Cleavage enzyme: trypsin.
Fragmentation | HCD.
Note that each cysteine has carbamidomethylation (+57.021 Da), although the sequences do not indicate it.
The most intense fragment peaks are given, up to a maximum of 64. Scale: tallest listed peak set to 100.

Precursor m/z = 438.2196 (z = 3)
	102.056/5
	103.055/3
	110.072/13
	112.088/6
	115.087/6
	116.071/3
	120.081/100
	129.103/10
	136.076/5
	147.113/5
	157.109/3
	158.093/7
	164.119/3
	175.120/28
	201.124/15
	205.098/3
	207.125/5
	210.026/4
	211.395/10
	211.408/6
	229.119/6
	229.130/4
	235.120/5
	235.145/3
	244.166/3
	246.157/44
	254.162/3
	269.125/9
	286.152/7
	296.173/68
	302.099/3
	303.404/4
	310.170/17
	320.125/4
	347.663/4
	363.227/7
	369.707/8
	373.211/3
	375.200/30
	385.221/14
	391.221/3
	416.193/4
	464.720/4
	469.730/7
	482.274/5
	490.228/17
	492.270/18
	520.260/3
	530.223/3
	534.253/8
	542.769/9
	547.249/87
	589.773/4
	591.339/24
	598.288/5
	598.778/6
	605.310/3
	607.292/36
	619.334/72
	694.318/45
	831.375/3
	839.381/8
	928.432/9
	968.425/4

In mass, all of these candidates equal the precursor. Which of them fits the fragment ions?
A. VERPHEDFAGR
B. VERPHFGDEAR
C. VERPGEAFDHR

Option: B; peptide: VERPHFGDEAR. Matched b and y ions stand at 14 for A, 20 for B and 10 for C.

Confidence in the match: 99%
Marked peaks: 120.08 immonium F, 547.25 y5, 619.33 b5, 694.32 y6, 246.16 y2, 607.29 y10^2, 375.20 y3, 175.12 y1, 591.34 a5, 310.17 b5^2, 490.23 y4, 201.12 a2, 385.22 b3, 110.07 immonium H, 542.77 y9^2, 928.43 y8, 534.25 b9^2, 158.09 y1-17, 286.15 int(ER), 469.73 b8^2, 112.09 immonium R-17, 598.78 y10-17^2, 229.12 b2, 102.06 immonium E, 207.13 int(PH-28), 235.12 int(PH), 482.27 b4, 598.29 y10-18^2, 347.66 y6^2, 229.13 y2-17, 416.19 y7^2, 464.72 y8^2, 320.13 int(FGD), 530.22 y5-17, 831.38 y7, 205.10 int(FG), 254.16 int(RP), 157.11 y1-18, 302.10 int(GDE), 391.22 int(RPH)